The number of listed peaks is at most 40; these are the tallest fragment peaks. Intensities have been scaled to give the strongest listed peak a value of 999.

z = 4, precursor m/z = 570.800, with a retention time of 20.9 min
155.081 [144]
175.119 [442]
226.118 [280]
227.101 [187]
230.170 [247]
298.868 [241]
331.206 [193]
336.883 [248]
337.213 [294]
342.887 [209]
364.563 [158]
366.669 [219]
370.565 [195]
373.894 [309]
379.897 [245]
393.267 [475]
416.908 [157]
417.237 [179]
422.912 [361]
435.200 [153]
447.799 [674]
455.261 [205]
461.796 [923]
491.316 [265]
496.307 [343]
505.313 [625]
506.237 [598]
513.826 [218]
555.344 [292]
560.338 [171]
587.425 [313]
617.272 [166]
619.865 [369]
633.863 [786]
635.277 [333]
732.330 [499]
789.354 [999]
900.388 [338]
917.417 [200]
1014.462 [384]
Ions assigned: [(155.081, "internal-GP"), (175.119, "y1"), (226.118, "internal-PQ"), (227.101, "internal-EP"), (230.170, "intact tag"), (337.213, "b5^3"), (366.669, "y6^2"), (379.897, "b6^3"), (393.267, "b3^2"), (422.912, "b7^3"), (435.200, "y3"), (455.261, "b8^3"), (461.796, "b4^2"), (496.307, "b5-H2O^2"), (505.313, "b5^2"), (506.237, "y4"), (560.338, "b6-H2O^2"), (587.425, "b1"), (617.272, "y5-H2O"), (633.863, "b7^2"), (635.277, "y5"), (732.330, "y6"), (789.354, "y7"), (900.388, "y8-NH3"), (917.417, "y8"), (1014.462, "y9")]
Potential peptides:
1) [TMT6plex]-K[TMT6plex]PTHSQEPQGPEAMER (99%)
PTMs: a TMT 6/10/11-plex tag on the N-terminus and a TMT 6/10/11-plex tag on K1 | Elemental formula: C91[13C]8H160N26[15N]2O31S | Theoretical neutral mass: 2279.1734 Da | Share of listed intensity explained: 73% | Cleavages seen: 13 of 15 | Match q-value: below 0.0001 | Species: Homo sapiens | Residues the ladder does not order: P2-T3, M14-E15

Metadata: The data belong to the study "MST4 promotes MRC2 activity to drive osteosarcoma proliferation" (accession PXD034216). The sample was prepared from Homo sapiens. Recorded for this sample: strain: SaOS-2; material: osteosarcoma cells; tmt mix: MST4 overexpression and empty vector control, three replicates each. Enzyme: trypsin. The fragmentation method was HCD, and the measurements were made on Orbitrap Fusion.